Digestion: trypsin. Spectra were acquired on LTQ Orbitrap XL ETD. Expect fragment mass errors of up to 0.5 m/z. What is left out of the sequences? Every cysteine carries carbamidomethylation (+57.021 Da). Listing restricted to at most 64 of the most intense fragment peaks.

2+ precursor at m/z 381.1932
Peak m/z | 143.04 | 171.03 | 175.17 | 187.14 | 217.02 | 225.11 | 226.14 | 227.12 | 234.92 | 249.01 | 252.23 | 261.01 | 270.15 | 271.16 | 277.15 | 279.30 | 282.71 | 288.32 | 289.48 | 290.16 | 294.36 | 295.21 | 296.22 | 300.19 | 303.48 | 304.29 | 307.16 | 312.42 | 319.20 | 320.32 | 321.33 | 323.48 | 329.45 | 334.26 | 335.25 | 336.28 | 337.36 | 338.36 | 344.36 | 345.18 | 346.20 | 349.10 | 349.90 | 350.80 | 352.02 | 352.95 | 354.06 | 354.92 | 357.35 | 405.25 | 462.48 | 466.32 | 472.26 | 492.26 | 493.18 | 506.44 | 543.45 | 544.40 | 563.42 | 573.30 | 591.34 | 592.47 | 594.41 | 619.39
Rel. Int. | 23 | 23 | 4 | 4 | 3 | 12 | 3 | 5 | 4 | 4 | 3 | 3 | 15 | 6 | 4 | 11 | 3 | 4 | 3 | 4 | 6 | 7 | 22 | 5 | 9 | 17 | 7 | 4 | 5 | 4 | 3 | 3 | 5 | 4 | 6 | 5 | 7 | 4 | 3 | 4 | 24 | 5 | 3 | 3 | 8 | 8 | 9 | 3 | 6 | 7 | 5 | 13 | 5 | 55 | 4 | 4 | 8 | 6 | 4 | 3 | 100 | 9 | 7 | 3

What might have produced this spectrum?
  GIVSDDR | 0.99

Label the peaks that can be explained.
175.17 (y_1), 290.16 (y_2), 405.25 (y_3), 492.26 (y_4), 591.34 (y_5), 296.22 (y_5^2), 352.95 (y_6^2), 171.03 (b_2), 270.15 (b_3), 357.35 (b_4), 472.26 (b_5), 573.30 (y_5-H2O), 252.23 (b_3-H2O), 143.04 (a_2), 493.18 (y_4+i), 592.47 (y_5+i)

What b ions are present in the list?
b2, b3, b4 and b5.